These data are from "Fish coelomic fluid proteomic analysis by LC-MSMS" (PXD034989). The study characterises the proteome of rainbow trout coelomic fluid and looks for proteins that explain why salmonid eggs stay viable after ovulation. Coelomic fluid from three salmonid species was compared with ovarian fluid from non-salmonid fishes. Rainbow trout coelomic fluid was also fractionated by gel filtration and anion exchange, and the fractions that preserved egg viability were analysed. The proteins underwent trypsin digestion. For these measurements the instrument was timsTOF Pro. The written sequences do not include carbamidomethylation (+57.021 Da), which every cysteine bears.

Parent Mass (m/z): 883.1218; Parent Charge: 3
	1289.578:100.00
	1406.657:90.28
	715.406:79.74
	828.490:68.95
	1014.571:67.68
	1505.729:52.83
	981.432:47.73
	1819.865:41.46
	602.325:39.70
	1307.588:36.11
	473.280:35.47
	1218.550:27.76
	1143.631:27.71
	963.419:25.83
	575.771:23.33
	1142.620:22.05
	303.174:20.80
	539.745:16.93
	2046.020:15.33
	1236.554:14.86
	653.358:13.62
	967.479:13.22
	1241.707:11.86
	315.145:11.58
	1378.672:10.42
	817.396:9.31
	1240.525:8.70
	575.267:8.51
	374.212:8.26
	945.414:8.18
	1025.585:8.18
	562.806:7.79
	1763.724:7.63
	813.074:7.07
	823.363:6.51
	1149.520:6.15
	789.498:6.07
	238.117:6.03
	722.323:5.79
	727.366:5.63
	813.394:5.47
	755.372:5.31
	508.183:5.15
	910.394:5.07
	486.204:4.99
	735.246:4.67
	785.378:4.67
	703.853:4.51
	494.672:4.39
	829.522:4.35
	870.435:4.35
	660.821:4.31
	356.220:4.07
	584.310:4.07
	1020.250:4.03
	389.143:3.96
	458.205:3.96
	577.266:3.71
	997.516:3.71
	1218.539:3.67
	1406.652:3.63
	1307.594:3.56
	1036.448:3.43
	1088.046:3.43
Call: LPCSYTTSAPASAVVQWLIEVAGAR [95%]
Modified residues: only the fixed ones
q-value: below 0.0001
Fragment assignments: 303.174 [y3], 315.145 [internal-QW], 356.220 [internal-LIE], 374.212 [y4], 458.205 [b4], 473.280 [y5], 508.183 [internal-PCSY], 562.806 [y10-H2O 2+], 584.310 [y6-H2O], 602.325 [y6], 715.406 [y7], 722.323 [b6], 813.074 [y23 3+], 823.363 [b7], 828.490 [y8], 910.394 [b8], 963.419 [b9-H2O], 981.432 [b9], 1014.571 [y9], 1142.620 [y10], 1143.631 [y10 M+1], 1149.520 [b11], 1218.550 [b12-H2O], 1236.554 [b12], 1241.707 [y11], 1289.578 [b13-H2O], 1307.594 [b13], 1378.672 [a14], 1406.657 [b14], 1505.729 [b15], 1819.865 [b17], 2046.020 [b19]